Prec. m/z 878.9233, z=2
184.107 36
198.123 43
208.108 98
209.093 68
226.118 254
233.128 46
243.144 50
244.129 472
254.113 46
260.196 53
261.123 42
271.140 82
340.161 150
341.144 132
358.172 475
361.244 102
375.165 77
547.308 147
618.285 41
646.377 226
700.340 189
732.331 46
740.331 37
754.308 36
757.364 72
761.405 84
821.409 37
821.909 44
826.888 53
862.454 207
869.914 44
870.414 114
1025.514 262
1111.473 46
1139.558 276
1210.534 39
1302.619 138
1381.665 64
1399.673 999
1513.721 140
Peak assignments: 226.118 = b2-H2O | 233.128 = int(PY-CO) | 243.144 = int(KN) | 244.129 = b2 | 260.196 = y2 | 261.123 = int(PY) | 340.161 = b3-H2O | 341.144 = b3-NH3 | 358.172 = b3 | 361.244 = y3 | 375.165 = int(NPY) | 547.308 = y5 | 618.285 = b5 | 646.377 = y6 | 700.340 = y12++ | 732.331 = b6 | 754.308 = int(PYNYTD) | 757.364 = y13++ | 761.405 = y7 | 821.409 = y14++ | 821.909 = y14++ iso1 | 862.454 = y8 | 869.914 = precursor-H2O++ | 870.414 = precursor-NH3++ | 1025.514 = y9 | 1111.473 = b9 | 1139.558 = y10 | 1210.534 = b10 | 1302.619 = y11 | 1381.665 = y12-H2O | 1399.673 = y12 | 1513.721 = y13
Peptide call: DKNPYNYTDVGETLK
Assignment confidence: high
Other possibilities: -
Mods: none
Chemical formula: C77H117N19O28
Precursor mass error: +0.3 ppm
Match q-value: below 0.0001
From protein: Small ribosomal subunit protein bS1 (rpsA, O67462)
Location: 220-234
Organism: Aquifex aeolicus
Order not shown by the fragments: G11-E12, L14-K15

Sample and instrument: Species of origin: Aquifex aeolicus. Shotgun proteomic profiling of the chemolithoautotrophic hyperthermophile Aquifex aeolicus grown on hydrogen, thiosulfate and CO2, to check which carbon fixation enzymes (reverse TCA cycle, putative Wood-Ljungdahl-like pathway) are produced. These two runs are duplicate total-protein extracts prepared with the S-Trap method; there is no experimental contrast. The proteins underwent trypsin digestion. Mass spectrometer Q Exactive, fragmentation HCD.